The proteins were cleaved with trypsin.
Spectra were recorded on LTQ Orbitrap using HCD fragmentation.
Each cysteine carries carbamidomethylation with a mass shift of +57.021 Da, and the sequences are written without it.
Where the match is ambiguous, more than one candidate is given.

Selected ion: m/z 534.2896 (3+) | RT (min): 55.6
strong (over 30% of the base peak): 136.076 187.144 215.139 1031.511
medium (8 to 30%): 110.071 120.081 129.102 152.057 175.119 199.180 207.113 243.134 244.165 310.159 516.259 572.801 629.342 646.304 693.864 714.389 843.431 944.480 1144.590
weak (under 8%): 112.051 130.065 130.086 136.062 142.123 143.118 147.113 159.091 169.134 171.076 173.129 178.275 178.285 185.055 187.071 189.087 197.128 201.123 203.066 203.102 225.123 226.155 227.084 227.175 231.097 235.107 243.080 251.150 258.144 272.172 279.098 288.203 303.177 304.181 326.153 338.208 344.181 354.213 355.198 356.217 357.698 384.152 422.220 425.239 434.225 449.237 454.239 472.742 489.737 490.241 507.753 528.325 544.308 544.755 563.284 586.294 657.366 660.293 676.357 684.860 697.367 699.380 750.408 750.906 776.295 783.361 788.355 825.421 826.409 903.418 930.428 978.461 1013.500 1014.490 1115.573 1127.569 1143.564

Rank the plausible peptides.
TLELISTEGERQPK - confident

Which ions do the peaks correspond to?
129.102 = y1-18 | 130.086 = y1-17 | 147.113 = y1 | 171.076 = internal-ST-18 | 173.129 = internal-IS-28 | 187.071 = internal-EG | 187.144 = a2 | 189.087 = internal-ST | 197.128 = b2-18 | 199.180 = internal-LI-28 | 201.123 = internal-IS | 203.102 = internal-TE-28 | 215.139 = b2 | 225.123 = internal-LE-18 | 226.155 = y2-18 | 227.175 = internal-LI | 231.097 = internal-TE | 243.134 = internal-LE | 244.165 = y2 | 338.208 = internal-LEL-18 | 344.181 = b3 | 354.213 = y3-18 | 355.198 = y3-17 | 356.217 = internal-LEL | 357.698 = y6^2 | 422.220 = y7^2 | 472.742 = y8^2 | 516.259 = y9^2 | 528.325 = y4 | 572.801 = y10^2 | 629.342 = y11^2 | 657.366 = y5 | 684.860 = y12-18^2 | 693.864 = y12^2 | 697.367 = y6-17 | 714.389 = y6 | 750.408 = y13^2 | 825.421 = y7-18 | 826.409 = y7-17 | 843.431 = y7 | 1013.500 = y9-18 | 1014.490 = y9-17 | 1031.511 = y9 | 1127.569 = y10-17 | 1144.590 = y10

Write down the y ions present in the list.
y1, y2, y4, y5, y6, y7, y8, y9, y10, y11, y12 and y13.

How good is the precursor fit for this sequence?
Calc. m/z 534.2895, error +0.1 ppm.